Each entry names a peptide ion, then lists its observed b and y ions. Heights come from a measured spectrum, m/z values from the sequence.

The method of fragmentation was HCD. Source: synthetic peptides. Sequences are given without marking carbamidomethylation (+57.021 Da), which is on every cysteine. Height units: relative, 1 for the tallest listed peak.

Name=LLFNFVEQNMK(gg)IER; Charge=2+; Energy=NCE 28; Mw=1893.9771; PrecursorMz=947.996
Product m/z    norm. int.     annotation
============================================
175.119        0.130          y1
227.175        0.310          b2
304.162        0.110          y2
417.246        0.190          y3
488.287        0.130          b4
635.355        0.230          b5
659.383        0.150          y4
704.356        0.110          y10^2
734.424        0.070          b6
761.378        0.190          y11^2
790.424        0.130          y5
834.912        0.360          y12^2
891.454        0.180          y13^2
904.467        0.350          y6
1032.526       0.420          y7
1161.568       1.000          y8
1260.636       0.800          y9
1407.705       0.320          y10
1521.748       0.150          y11
1668.816       0.160          y12

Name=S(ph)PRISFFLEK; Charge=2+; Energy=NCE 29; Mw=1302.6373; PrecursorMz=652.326
Product m/z    norm. int.     annotation
============================================
147.113        1.000          y1
276.155        0.830          y2
389.239        0.520          y3
536.308        0.170          y4
568.827        0.090          y9^2
683.376        0.390          y5
768.344        0.110          b6
915.412        0.530          b7
1028.496       0.650          b8
1157.539       0.590          b9

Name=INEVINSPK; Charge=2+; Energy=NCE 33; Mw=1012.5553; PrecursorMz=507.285
Product m/z    norm. int.     annotation
============================================
147.113        0.130          y1
228.134        0.500          b2
244.166        0.560          y2
331.198        0.390          y3
357.177        0.240          b3
445.241        0.460          y4
456.245        0.100          b4
558.325        1.000          y5
657.393        0.600          y6
770.404        0.010          b7
786.436        0.720          y7
900.479        0.770          y8

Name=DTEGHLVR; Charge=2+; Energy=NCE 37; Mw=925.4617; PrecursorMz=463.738
Product m/z    norm. int.     annotation
============================================
175.119        0.500          y1
217.082        0.210          b2
262.669        0.360          y4^2
274.187        0.350          y2
291.180        0.260          y5^2
355.701        0.080          y6^2
387.271        0.590          y3
406.225        0.110          y7^2
524.330        0.270          y4
540.205        0.060          b5
581.352        1.000          y5
710.394        0.710          y6
811.442        0.080          y7

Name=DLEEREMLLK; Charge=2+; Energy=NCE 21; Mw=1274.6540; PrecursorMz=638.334
Product m/z    norm. int.     annotation
============================================
147.113        0.460          y1
229.118        0.060          b2
260.197        0.240          y2
358.161        0.030          b3
373.281        0.060          y3
395.236        0.030          y6^2
459.758        0.310          y7^2
487.203        0.020          b4
504.321        0.120          y4
508.740        0.080          b8^2
524.279        0.080          y8^2
565.282        0.080          b9^2
580.821        1.000          y9^2
643.305        0.020          b5
772.347        0.110          b6
903.388        0.110          b7
918.508        0.020          y7
1016.472       0.400          b8
1047.550       0.060          y8
1129.556       0.560          b9

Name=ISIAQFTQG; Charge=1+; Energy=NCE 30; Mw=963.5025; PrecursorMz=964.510
Product m/z    norm. int.     annotation
============================================
201.123        1.000          b2
204.098        0.630          y2
305.146        0.350          y3
314.207        0.370          b3
385.245        0.480          b4
452.214        0.430          y4
513.303        0.350          b5
660.372        0.480          b6

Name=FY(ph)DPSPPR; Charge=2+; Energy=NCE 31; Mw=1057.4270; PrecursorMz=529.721
Product m/z    norm. int.     annotation
============================================
175.119        0.040          y1
272.172        0.030          y2
277.158        0.030          y5^2
369.224        0.190          y3
391.105        0.250          b2
456.257        0.070          y4
506.132        0.330          b3
553.309        1.000          y5
668.336        0.220          y6
690.217        0.020          b5
911.366        0.160          y7

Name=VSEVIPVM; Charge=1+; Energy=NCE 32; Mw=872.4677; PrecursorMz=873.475
Product m/z    norm. int.     annotation
============================================
187.108        0.110          b2
249.127        0.080          y2
316.150        1.000          b3
346.180        0.730          y3
415.219        0.610          b4
459.264        0.110          y4
528.303        0.080          b5
625.356        0.040          b6